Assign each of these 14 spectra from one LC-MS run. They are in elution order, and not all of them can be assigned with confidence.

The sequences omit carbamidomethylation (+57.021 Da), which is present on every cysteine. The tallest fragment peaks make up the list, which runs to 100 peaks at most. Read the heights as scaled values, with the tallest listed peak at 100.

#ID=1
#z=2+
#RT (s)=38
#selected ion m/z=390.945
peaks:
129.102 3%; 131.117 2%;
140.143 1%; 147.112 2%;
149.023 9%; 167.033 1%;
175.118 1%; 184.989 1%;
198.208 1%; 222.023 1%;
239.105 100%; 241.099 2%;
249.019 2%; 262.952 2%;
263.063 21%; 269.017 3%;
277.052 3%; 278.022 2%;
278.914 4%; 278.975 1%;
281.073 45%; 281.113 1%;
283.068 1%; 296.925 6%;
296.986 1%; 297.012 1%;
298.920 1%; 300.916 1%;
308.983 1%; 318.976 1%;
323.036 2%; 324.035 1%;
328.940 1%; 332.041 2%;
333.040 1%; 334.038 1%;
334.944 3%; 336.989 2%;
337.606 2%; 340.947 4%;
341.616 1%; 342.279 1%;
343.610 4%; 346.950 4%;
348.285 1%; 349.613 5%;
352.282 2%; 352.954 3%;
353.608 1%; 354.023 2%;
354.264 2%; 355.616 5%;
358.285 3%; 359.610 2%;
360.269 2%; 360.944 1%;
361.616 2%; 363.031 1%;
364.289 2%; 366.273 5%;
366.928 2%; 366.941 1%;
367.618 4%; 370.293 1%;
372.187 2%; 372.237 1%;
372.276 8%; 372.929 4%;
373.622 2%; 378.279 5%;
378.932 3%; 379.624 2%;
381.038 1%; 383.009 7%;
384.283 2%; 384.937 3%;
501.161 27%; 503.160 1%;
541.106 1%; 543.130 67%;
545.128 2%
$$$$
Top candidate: no reliable match

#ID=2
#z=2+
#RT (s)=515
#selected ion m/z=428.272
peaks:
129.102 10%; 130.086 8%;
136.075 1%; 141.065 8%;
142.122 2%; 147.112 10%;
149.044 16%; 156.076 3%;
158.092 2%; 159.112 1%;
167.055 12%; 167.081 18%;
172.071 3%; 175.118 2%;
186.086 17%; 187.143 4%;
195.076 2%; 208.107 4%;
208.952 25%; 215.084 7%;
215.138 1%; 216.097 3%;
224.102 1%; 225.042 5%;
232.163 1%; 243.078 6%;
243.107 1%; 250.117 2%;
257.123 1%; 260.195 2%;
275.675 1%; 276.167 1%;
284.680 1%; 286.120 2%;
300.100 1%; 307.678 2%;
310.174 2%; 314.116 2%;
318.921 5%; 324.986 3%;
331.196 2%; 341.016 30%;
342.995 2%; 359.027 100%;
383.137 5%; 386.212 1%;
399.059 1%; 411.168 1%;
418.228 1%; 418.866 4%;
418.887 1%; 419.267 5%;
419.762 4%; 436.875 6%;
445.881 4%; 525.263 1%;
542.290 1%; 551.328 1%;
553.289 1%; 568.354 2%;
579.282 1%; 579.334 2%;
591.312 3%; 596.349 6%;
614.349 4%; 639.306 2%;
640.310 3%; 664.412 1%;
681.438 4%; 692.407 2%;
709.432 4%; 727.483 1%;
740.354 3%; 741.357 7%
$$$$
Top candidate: QTRPILK (very likely, 90%)
Calculated monoisotopic mass: 854.5338 Da | Bonds covered: 4 of 6
Peaks accounted for: 129.102 is y1-18; 130.086 is y1-17; 147.112 is y1; 260.195 is y2; 386.212 is b3; 419.267 is precursor-18^2; 419.762 is precursor-17^2; 568.354 is a5; 596.349 is b5; 681.438 is a6; 692.407 is b6-17; 709.432 is b6; 727.483 is y6
Likely interfering peptide: NGAPVSPSK, 2+, precursor 428.73. Ions: 172.071 is b2; 243.107 is b3; 331.196 is y3; 418.228 is y4; 614.349 is y6

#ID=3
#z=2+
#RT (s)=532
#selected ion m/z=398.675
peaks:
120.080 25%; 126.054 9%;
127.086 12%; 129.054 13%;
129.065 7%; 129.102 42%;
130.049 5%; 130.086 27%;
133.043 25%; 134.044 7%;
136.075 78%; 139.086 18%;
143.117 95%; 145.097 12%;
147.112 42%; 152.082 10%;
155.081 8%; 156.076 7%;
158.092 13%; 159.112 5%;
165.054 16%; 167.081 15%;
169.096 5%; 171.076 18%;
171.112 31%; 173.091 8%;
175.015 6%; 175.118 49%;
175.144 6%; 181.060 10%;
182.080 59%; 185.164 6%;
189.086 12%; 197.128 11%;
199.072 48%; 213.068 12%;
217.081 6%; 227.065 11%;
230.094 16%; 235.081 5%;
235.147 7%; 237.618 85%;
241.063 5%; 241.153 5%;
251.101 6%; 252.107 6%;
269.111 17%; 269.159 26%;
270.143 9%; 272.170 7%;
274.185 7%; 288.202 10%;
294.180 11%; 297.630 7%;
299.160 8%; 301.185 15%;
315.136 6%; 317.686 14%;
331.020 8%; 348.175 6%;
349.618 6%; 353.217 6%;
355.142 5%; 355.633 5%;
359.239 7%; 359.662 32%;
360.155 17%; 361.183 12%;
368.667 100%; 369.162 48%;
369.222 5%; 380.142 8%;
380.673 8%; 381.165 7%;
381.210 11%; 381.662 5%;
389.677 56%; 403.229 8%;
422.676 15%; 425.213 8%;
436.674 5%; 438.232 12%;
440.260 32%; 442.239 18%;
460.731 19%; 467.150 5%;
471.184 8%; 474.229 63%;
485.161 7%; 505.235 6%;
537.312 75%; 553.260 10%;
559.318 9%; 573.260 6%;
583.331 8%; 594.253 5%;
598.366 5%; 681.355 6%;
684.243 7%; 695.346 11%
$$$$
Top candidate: QDDGSFK (very likely, 90%)
Calculated monoisotopic mass: 795.3399 Da | Bonds covered: 5 of 6
Peaks accounted for: 120.080 is imm(F); 129.102 is y1-18; 130.086 is y1-17; 147.112 is y1; 227.065 is b2-17; 294.180 is y2; 381.210 is y3; 438.232 is y4; 485.161 is b5-18; 553.260 is y5

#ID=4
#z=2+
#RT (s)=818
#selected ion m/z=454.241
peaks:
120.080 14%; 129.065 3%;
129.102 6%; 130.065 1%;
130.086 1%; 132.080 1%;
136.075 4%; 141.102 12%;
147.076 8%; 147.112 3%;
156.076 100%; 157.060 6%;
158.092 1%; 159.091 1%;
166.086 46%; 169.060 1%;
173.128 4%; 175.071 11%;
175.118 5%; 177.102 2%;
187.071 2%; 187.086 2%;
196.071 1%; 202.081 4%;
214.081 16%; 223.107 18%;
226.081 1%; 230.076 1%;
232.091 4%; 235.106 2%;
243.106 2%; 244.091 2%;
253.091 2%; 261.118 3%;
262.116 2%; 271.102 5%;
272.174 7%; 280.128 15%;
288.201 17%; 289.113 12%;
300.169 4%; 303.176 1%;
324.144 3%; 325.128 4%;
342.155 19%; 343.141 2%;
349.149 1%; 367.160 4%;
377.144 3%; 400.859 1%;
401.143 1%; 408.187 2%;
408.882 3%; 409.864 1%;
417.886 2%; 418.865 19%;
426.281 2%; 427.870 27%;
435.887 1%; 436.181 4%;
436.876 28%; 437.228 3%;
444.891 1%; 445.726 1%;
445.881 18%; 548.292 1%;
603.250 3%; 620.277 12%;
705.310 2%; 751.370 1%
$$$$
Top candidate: RQGYDLR (very likely, 90%)
Calculated monoisotopic mass: 906.4672 Da | Bonds covered: 3 of 6
Peaks accounted for: 136.075 is imm(Y); 158.092 is y1-17; 175.118 is y1; 288.201 is y2; 445.726 is precursor-17^2; 548.292 is y4-18; 603.250 is b5-17; 620.277 is b5; 751.370 is y6

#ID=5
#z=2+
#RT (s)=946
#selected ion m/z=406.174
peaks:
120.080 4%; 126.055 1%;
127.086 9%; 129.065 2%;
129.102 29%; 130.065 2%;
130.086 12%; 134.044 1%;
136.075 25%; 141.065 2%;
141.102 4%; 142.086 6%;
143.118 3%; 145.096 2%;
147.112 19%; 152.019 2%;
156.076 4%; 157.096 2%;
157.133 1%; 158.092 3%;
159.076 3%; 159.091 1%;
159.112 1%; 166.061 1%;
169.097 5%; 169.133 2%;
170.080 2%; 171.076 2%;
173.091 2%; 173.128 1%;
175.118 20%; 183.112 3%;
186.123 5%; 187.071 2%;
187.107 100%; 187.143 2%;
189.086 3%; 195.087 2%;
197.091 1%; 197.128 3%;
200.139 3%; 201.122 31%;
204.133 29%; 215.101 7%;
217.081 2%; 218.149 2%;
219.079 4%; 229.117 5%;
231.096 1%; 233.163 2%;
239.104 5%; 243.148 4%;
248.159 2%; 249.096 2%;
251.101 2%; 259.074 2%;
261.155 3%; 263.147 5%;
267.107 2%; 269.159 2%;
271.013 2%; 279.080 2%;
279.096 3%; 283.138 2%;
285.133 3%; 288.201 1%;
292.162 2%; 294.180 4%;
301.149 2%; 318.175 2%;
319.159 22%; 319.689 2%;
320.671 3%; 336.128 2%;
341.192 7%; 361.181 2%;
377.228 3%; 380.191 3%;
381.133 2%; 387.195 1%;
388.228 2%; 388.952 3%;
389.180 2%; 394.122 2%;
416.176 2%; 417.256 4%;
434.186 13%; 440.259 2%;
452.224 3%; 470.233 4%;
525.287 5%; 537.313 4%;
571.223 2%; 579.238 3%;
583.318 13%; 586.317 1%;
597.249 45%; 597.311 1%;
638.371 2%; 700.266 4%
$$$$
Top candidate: DVYDDGK (very likely, 90%)
Calculated monoisotopic mass: 810.3396 Da | Bonds covered: 5 of 6
Peaks accounted for: 129.102 is y1-18; 130.086 is y1-17; 136.075 is imm(Y); 147.112 is y1; 186.123 is y2-18; 187.107 is a2; 197.091 is b2-18; 204.133 is y2; 215.101 is b2; 251.101 is internal YD-28; 279.096 is internal YD; 301.149 is y3-18; 319.159 is y3; 394.122 is internal YDD; 416.176 is y4-18; 434.186 is y4; 579.238 is y5-18; 597.249 is y5

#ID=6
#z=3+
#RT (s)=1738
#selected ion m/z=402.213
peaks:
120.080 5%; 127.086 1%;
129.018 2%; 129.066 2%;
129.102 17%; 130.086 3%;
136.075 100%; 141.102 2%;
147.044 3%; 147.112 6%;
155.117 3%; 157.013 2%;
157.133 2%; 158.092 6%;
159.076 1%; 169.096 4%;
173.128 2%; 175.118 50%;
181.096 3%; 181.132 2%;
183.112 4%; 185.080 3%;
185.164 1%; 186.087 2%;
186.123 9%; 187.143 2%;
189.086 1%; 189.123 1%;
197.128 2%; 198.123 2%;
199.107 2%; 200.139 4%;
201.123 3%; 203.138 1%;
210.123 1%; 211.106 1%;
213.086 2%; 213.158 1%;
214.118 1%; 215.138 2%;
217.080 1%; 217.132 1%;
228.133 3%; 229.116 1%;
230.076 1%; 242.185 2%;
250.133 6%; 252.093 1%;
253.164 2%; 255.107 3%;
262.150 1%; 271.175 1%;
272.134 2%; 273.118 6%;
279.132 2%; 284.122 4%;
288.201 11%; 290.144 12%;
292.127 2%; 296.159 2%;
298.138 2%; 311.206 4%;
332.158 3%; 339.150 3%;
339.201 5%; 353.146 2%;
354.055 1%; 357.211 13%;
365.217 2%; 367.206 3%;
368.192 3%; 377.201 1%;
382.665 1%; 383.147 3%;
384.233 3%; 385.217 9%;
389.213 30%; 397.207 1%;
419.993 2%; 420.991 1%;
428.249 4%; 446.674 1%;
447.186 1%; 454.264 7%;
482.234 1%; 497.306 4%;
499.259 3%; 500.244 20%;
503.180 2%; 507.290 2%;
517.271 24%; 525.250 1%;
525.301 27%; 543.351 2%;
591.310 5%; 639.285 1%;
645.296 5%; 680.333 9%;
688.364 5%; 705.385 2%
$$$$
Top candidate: KLDPAYQVDR (near certain, 99%)
Calculated monoisotopic mass: 1203.6248 Da | Bonds covered: 8 of 9
Peaks accounted for: 136.075 is imm(Y); 141.102 is internal PA-28; 158.092 is y1-17; 169.096 is internal PA; 175.118 is y1; 200.139 is internal QV-28; 201.123 is internal LD-28; 213.086 is internal DP; 228.133 is internal QV; 229.116 is internal LD; 242.185 is b2; 250.133 is y4-18^2; 272.134 is y2-18; 273.118 is y2-17; 284.122 is internal DPA; 290.144 is y2; 292.127 is internal YQ; 332.158 is y5-17^2; 339.201 is b3-18; 357.211 is b3; 389.213 is y3; 397.207 is internal LDPA; 447.186 is internal DPAY; 454.264 is b4; 497.306 is a5; 499.259 is y4-18; 500.244 is y4-17; 507.290 is b5-18; 517.271 is y4; 525.301 is b5; 680.333 is y5; 688.364 is b6

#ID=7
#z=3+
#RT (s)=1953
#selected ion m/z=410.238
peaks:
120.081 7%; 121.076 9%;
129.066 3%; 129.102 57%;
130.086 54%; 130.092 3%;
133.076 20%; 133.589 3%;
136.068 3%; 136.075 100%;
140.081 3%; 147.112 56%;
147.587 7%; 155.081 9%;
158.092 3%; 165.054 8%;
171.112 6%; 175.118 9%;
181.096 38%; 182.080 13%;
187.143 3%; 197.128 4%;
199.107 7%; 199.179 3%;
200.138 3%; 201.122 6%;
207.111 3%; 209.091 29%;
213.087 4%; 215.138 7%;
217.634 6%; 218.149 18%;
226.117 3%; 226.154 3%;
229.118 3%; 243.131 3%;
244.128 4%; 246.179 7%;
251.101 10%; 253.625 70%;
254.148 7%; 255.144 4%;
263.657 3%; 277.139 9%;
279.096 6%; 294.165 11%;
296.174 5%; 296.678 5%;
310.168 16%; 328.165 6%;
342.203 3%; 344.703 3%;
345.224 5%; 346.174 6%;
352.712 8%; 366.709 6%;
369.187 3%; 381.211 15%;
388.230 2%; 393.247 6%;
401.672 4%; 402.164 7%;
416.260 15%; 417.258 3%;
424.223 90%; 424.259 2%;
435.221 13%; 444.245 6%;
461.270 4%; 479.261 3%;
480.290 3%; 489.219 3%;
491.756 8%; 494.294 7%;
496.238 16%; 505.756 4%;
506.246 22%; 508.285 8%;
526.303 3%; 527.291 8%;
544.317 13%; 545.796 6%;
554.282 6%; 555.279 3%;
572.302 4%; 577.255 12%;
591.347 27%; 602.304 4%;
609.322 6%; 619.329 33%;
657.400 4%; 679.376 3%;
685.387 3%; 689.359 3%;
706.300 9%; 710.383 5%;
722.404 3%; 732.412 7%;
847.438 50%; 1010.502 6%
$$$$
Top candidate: KDTVQIQAGLR (very likely, 90%)
Calculated monoisotopic mass: 1227.6935 Da | Bonds covered: 7 of 10
Peaks accounted for: 158.092 is y1-17; 175.118 is y1; 226.117 is b2-18; 244.128 is b2; 345.224 is y3; 416.260 is y4; 444.245 is b4; 527.291 is y5-17; 544.317 is y5; 555.279 is b5-17; 572.302 is b5; 657.400 is y6; 685.387 is b6
Likely interfering peptide: HRPDLIDYAK, 3+, precursor 409.88. Ions: 147.112 is y1; 218.149 is y2; 294.165 is b2; 381.211 is y3; 496.238 is y4; 506.246 is b4; 609.322 is y5; 619.329 is b5; 722.404 is y6; 732.412 is b6; 847.438 is b7; 1010.502 is b8

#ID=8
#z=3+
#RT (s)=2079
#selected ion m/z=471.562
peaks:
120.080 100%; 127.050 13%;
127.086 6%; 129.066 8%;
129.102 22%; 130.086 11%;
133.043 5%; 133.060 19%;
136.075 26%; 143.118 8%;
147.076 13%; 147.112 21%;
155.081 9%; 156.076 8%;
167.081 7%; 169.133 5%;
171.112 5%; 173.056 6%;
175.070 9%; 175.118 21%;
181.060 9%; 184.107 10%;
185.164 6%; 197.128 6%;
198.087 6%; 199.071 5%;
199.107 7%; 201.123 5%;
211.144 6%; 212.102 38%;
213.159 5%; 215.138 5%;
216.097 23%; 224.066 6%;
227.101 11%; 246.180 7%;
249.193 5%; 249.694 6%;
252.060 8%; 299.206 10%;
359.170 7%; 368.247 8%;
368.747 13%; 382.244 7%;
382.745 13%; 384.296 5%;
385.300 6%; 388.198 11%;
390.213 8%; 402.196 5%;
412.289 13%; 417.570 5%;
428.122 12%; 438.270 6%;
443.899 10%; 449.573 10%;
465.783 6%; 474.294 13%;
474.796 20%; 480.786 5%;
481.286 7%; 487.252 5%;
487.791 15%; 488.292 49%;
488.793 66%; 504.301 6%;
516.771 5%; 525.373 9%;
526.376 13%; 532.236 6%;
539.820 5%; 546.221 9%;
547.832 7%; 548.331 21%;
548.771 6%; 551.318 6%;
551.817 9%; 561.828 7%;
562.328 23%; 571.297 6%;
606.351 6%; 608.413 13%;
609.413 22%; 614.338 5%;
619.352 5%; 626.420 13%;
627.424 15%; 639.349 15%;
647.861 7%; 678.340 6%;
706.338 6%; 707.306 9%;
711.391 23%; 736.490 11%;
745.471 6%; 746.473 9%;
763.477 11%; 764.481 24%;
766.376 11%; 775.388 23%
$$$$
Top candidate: SQTPSHPGWLM(ox)R (very likely, 90%)
Calculated monoisotopic mass: 1411.6667 Da | Bonds covered: 5 of 11
Peaks accounted for: 175.118 is y1; 198.087 is b2-18; 199.071 is b2-17; 216.097 is b2; 359.170 is b7-18^2; 388.198 is y6^2; 516.771 is y9-64^2; 548.771 is y9^2; 614.338 is y5-64; 678.340 is y5; 711.391 is y6-64; 775.388 is y6

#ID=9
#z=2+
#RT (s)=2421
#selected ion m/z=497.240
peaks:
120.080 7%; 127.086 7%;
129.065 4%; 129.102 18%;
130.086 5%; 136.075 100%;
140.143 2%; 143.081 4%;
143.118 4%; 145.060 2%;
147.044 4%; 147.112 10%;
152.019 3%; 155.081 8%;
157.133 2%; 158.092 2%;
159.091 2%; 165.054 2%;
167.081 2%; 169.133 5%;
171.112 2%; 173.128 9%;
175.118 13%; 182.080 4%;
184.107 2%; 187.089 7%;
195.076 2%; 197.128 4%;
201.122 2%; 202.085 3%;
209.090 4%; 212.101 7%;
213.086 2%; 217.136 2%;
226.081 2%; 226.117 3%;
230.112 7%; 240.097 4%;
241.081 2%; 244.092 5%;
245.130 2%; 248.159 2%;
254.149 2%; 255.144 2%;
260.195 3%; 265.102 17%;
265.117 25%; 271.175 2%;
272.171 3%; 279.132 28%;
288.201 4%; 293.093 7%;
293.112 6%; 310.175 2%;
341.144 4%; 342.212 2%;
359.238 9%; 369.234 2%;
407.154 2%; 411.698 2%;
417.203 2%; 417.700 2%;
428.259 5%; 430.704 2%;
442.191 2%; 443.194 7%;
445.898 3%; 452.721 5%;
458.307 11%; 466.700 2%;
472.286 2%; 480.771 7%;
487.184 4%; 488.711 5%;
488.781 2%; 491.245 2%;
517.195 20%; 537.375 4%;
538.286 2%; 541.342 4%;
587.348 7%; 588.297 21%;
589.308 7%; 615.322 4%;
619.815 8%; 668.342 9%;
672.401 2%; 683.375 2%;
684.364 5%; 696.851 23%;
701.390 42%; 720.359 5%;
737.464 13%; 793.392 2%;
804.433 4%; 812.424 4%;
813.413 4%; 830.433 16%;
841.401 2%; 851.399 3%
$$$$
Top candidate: AAMMAEELK (very likely, 90%)
Calculated monoisotopic mass: 992.4671 Da | Bonds covered: 5 of 8
Peaks accounted for: 129.102 is y1-18; 130.086 is y1-17; 143.081 is b2; 147.112 is y1; 260.195 is y2; 417.203 is y7-18^2; 452.721 is y8-18^2; 589.308 is y5; 720.359 is y6; 851.399 is y7

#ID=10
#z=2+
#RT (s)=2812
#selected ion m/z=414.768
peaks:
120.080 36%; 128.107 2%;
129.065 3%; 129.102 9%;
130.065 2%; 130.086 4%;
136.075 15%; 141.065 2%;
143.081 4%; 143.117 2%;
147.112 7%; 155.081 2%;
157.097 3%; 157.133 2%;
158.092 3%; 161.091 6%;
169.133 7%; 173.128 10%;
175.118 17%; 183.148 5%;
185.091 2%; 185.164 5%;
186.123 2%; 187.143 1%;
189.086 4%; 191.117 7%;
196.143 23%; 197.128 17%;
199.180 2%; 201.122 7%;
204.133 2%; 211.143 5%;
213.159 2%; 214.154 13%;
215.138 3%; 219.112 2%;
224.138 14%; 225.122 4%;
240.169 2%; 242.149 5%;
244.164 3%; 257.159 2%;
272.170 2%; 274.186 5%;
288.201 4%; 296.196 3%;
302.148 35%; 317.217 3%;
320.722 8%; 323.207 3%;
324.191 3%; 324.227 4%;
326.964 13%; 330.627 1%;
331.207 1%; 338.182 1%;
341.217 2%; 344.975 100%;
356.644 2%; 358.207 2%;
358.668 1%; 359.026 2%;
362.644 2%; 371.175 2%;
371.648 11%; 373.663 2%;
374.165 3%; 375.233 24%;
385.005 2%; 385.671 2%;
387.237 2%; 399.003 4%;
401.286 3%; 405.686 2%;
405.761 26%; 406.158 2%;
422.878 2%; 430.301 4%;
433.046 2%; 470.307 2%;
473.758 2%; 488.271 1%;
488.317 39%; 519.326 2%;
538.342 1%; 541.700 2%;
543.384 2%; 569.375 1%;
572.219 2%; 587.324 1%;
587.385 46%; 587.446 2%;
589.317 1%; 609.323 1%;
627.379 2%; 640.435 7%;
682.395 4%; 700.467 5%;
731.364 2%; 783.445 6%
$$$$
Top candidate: QLVLTVR (near certain, 99%)
Calculated monoisotopic mass: 827.5229 Da | Bonds covered: 6 of 6
Peaks accounted for: 158.092 is y1-17; 175.118 is y1; 214.154 is a2; 224.138 is b2-18; 225.122 is b2-17; 242.149 is b2; 257.159 is y2-17; 274.186 is y2; 323.207 is b3-18; 324.191 is b3-17; 341.217 is b3; 358.207 is y3-17; 375.233 is y3; 405.761 is precursor-18^2; 470.307 is y4-18; 488.317 is y4; 569.375 is y5-18; 587.385 is y5; 700.467 is y6

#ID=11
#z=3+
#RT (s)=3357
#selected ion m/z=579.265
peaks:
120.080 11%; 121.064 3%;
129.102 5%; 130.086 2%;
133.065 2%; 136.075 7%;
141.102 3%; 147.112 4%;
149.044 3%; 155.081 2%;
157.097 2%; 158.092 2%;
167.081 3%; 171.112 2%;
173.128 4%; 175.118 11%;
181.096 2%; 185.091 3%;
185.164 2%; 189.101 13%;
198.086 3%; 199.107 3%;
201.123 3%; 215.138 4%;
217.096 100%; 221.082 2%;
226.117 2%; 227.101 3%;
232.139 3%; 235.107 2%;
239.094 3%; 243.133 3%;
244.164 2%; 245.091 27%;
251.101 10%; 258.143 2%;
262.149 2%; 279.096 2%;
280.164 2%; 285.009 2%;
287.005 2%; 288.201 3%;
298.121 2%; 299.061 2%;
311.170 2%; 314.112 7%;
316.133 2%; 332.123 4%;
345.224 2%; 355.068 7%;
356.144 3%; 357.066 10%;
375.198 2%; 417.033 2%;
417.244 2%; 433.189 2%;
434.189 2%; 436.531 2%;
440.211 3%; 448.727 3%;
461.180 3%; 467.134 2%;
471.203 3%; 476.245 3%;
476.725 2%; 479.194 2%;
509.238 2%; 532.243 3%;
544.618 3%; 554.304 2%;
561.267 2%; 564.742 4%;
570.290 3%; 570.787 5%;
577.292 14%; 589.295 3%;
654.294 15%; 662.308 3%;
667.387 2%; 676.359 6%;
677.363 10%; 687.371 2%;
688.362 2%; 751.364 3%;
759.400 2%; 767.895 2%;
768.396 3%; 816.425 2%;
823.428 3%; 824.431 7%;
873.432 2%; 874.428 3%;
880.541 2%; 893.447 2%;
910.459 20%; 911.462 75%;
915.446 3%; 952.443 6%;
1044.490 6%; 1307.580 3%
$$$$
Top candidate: MPSIPEEPEHGDLER (very likely, 90%)
Calculated monoisotopic mass: 1734.7883 Da | Bonds covered: 6 of 14
Peaks accounted for: 158.092 is y1-17; 175.118 is y1; 298.121 is b3-18; 316.133 is b3; 417.244 is y3; 476.725 is y8^2; 532.243 is y9-18^2; 589.295 is y5; 654.294 is y11^2; 952.443 is y8; 1307.580 is y11

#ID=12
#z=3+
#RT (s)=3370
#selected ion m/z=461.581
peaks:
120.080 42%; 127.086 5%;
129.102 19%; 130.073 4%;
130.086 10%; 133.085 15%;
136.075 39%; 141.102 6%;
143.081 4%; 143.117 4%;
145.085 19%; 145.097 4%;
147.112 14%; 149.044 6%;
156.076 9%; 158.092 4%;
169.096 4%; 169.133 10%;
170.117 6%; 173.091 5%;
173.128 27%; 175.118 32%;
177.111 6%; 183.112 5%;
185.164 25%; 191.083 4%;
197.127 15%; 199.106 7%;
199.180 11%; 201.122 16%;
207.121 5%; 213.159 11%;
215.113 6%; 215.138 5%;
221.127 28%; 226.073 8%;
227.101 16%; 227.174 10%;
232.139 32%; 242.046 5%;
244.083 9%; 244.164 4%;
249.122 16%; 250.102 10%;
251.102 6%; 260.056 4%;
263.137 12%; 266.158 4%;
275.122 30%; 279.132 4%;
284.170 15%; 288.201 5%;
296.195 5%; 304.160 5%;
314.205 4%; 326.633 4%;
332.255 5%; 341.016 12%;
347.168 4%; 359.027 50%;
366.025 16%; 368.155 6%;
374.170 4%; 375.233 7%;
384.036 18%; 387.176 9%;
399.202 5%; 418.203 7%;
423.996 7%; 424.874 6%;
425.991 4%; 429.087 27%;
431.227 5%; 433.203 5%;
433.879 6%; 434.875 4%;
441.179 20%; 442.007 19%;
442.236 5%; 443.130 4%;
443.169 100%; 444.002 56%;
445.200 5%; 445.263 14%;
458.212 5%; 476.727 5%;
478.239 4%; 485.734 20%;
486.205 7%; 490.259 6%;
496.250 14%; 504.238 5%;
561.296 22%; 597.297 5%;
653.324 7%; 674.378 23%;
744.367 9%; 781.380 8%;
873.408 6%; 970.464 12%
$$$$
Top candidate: IVTVPEFTPDHK (near certain, 99%)
Calculated monoisotopic mass: 1381.7242 Da | Bonds covered: 9 of 11
Peaks accounted for: 120.080 is imm(F); 129.102 is y1-18; 130.086 is y1-17; 147.112 is y1; 185.164 is a2; 213.159 is b2; 266.158 is y2-18; 284.170 is y2; 296.195 is b3-18; 314.205 is b3; 476.727 is y8-18^2; 478.239 is y4-18; 485.734 is y8^2; 496.250 is y4; 597.297 is y5; 744.367 is y6; 873.408 is y7; 970.464 is y8

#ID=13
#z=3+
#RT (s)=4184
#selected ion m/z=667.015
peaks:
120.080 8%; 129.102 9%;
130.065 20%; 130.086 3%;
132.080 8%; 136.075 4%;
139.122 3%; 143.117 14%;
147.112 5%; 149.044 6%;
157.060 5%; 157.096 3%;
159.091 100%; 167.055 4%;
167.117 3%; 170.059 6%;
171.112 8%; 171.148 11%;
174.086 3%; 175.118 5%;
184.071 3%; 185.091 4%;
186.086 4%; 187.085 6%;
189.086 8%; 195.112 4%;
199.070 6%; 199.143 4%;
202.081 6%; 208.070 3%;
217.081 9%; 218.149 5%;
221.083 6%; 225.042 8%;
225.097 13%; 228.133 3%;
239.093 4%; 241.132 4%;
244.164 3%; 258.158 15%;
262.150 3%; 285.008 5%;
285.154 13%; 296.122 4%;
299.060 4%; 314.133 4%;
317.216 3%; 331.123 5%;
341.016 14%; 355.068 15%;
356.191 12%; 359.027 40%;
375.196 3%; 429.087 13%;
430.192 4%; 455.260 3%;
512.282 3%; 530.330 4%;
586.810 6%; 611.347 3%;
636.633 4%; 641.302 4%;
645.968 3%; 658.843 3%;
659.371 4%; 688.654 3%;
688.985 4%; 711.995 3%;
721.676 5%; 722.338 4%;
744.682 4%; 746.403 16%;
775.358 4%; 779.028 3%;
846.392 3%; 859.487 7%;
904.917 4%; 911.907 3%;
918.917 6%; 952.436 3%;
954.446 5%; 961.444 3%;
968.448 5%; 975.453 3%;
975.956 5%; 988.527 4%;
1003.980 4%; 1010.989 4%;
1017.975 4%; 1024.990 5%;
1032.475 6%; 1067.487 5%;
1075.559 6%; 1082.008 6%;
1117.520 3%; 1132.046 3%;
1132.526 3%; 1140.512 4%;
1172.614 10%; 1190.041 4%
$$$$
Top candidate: AVNAVGVSEPSEISENVVAK (near certain, 99%)
Calculated monoisotopic mass: 1998.0269 Da | Bonds covered: 16 of 19
Peaks accounted for: 129.102 is y1-18; 130.086 is y1-17; 143.117 is a2; 147.112 is y1; 171.112 is b2; 218.149 is y2; 285.154 is b3; 317.216 is y3; 356.191 is b4; 455.260 is b5; 512.282 is b6; 530.330 is y5; 586.810 is y11^2; 611.347 is b7; 659.371 is y6; 746.403 is y7; 859.487 is y8; 988.527 is y9; 1075.559 is y10; 1172.614 is y11

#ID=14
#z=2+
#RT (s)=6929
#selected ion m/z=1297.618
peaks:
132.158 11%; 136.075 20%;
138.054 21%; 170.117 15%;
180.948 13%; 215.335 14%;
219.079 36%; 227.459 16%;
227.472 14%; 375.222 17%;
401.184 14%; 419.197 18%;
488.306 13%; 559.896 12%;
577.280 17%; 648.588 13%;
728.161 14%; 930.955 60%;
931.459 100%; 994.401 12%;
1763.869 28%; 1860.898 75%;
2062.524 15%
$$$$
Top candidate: AM(ox)LSWEPPLEDGGSEITNYIIDK (very likely, 90%)
Calculated monoisotopic mass: 2593.2258 Da | Bonds covered: 6 of 22
Peaks accounted for: 136.075 is imm(Y); 219.079 is b2; 375.222 is y3; 401.184 is b4-18; 419.197 is b4; 488.306 is y4; 930.955 is y17^2; 931.459 is y17^2 13C; 1763.869 is y16; 1860.898 is y17

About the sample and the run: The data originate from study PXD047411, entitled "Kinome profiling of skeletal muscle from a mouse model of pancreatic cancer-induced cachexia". Sample from Mus musculus. Sample details: strain: C57BL/6J; material: quadriceps muscle; extract: multiplexed kinase inhibitor bead enrichment. Proteolytic enzyme: trypsin. Instrument used: Q Exactive HF. Fragmentation used: HCD.